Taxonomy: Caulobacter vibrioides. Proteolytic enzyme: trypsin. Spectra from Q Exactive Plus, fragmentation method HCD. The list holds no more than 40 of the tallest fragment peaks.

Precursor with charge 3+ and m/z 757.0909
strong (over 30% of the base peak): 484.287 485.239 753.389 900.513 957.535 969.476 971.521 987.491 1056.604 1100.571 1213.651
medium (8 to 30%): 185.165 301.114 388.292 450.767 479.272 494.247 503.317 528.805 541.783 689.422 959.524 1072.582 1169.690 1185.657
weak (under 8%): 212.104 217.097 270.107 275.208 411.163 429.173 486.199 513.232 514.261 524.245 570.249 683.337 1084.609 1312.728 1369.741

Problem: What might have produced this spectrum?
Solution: RVVEPGDFSILVGPNSVDLKK
Chance of being right: 0.99

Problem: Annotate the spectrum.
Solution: 957.535 is y9; 1100.571 is b10; 969.476 is b9-H2O; 1056.604 is y10; 987.491 is b9; 753.389 is b7; 900.513 is y8; 485.239 is b9-H2O++; 1213.651 is b11; 484.287 is b4; 494.247 is b9++; 541.783 is b10-H2O++; 479.272 is y9++; 1169.690 is y11; 528.805 is y10++; 1072.582 is a10; 388.292 is y3; 503.317 is y4; 1185.657 is a11; 689.422 is y6; 270.107 is internal-PGD; 212.104 is internal-PN; 513.232 is internal-PNSVD; 1369.741 is b13; 1312.728 is b12; 275.208 is y2

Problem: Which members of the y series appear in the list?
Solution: y2, y3, y4, y6, y8, y9, y10 and y11.